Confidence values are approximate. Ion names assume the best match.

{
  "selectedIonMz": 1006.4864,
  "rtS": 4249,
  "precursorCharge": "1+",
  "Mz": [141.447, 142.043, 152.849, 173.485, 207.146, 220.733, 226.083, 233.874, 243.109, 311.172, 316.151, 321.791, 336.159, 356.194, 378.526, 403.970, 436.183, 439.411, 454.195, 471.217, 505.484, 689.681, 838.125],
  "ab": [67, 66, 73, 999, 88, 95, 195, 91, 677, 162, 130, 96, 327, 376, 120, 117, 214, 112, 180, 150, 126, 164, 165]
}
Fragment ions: 336.159 y3 +M(+15.99)GL | 243.109 b2 +NQ | 356.194 b3 +L | 471.217 b4 +D | 454.195 b4-NH3 | 316.151 int(LDS)
Interpretation: NQLDSLM(+15.99)GL
Certainty: 98%
Runners-up: none
Modified residues: oxidation on M7
Molecular formula: C41H71N11O16S
Calculated mass: 1005.4801 Da
Precursor mass error: -1.0 ppm
Protein's organism: Homo sapiens
Measured neutral mass: 1005.479 Da

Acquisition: Material from Homo sapiens was analysed. Sample details: run type: fraction series; strain: SK-N-MC expressing HLA-A*02:01; material: cells; health: Ewing sarcoma; treatment: untreated; extract: HLA class I peptides (bb7.2 immunoprecipitation); fraction: 8. No protease step here; the peptides were measured undigested. Instrument | Orbitrap Fusion.